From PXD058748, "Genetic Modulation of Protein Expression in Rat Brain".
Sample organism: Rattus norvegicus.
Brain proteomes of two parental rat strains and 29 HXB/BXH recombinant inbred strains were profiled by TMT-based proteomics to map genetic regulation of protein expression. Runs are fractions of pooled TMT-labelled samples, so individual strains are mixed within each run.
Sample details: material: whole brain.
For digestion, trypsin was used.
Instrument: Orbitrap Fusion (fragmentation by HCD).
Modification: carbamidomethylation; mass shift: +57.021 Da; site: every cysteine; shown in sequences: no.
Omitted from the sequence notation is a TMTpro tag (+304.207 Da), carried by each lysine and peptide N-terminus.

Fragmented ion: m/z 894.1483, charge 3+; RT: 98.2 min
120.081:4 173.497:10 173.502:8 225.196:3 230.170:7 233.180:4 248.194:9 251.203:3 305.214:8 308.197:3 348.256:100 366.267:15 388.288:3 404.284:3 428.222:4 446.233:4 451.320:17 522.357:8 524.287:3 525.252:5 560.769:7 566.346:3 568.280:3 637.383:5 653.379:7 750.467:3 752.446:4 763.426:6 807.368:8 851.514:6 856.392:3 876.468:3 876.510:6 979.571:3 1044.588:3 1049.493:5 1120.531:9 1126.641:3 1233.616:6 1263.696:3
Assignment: EEEDLEALIAHFQTLDAK (firm, 99%)
Error: -0.8 ppm
Intensity explained: 27%
Cleavages seen: 12 of 17
Protein: Kelch domain containing 4 (Klhdc4, D3ZU48)
Position in protein: 121-138
Residues whose order the peaks leave open: E1-D4, L5-E6, I9-A10
Explained peaks:
| m/z | ion |
|---|---|
| 451.320 | y1 |
| 522.357 | y2 |
| 637.383 | y3 |
| 750.467 | y4 |
| 851.514 | y5 |
| 979.571 | y6 |
| 1126.641 | y7 |
| 1263.696 | y8 |
| 807.368 | b4 |
| 1049.493 | b6 |
| 1120.531 | b7 |
| 1233.616 | b8 |
| 120.081 | Imm-F |
| 305.214 | cleaved tag |